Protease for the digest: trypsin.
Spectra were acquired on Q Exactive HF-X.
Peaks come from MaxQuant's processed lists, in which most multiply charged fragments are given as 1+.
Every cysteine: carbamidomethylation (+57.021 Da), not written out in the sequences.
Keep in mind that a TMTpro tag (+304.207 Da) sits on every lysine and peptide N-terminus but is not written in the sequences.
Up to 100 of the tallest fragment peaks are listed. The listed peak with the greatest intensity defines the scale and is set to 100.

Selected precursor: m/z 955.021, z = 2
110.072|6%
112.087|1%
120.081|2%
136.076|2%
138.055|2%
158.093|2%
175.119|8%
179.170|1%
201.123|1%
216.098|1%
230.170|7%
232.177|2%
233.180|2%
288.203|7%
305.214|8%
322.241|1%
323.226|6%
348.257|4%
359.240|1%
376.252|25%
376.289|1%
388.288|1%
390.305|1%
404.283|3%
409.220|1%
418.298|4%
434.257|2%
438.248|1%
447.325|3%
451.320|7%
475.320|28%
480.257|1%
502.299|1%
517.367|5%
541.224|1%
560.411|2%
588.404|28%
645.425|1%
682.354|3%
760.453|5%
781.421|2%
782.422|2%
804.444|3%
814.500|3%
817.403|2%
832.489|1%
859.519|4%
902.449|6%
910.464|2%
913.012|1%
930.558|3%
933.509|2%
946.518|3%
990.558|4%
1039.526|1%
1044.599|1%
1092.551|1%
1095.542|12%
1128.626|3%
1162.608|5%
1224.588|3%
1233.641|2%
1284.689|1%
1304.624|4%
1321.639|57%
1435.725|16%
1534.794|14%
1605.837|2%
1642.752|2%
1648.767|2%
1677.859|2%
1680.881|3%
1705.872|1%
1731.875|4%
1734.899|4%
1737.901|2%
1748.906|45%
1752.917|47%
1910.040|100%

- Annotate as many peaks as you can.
  immonium R-NH3 112.087, immonium F 120.081, y1-NH3 158.093, y1 175.119, whole tag 305.214, a1 348.257, b1 376.252, y3 409.220, a2 447.325, b2 475.320, y4 480.257, int(PEGQE) 541.224, a3 560.411, b3 588.404, y6 682.354, y7 781.421, b5 814.500, y8 910.464, y10 1095.542, b8 1128.626, y11 1224.588, y12-NH3 1304.624, y12 1321.639

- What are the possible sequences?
  AVLPEGQEVTTAFSR
Certainty: 99%

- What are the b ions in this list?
  b1, b2, b3, b5 and b8.

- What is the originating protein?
  tRNA (guanine(37)-N1)-methyltransferase (TRMT5, A0A9F3QUY2), residues 205 to 219.

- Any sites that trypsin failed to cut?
  None.

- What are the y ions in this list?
  y1, y3, y4, y6, y7, y8, y10, y11 and y12.